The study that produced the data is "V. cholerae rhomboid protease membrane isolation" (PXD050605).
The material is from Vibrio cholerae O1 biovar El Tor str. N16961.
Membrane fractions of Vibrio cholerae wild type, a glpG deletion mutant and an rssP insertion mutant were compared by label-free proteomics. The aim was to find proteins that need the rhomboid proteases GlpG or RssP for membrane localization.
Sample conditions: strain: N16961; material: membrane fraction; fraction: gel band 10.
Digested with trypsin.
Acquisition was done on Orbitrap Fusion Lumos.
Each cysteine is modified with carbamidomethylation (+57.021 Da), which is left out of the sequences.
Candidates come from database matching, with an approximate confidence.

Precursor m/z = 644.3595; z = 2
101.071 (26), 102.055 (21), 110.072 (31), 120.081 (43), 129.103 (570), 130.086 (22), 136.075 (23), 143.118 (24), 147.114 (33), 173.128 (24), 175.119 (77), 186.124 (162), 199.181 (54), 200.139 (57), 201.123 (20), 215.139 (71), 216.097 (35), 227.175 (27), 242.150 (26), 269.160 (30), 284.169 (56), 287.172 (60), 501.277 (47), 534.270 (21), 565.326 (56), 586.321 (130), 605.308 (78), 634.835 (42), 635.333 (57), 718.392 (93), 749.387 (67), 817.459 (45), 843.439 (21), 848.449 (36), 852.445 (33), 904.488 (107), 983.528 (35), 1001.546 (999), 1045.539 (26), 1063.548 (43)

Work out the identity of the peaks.
175.119 (y1), 534.270 (y4), 605.308 (y5), 718.392 (y6), 817.459 (y7), 904.488 (y8), 1001.546 (y9), 501.277 (y9++), 565.326 (y10++), 287.172 (b3), 983.528 (y9-H2O), 269.160 (b3-H2O), 186.124 (int(GK)), 102.055 (imm. E)

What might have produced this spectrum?
TGKPSVIAMVER
P(correct): 0.99
Further peaks fit a co-eluting peptide: LLSQVYPPTSGK, charge 2, m/z 645.36; its peaks: 147.114 (y1), 227.175 (b2), 586.321 (y6), 749.387 (y7), 848.449 (y8), 1063.548 (y10)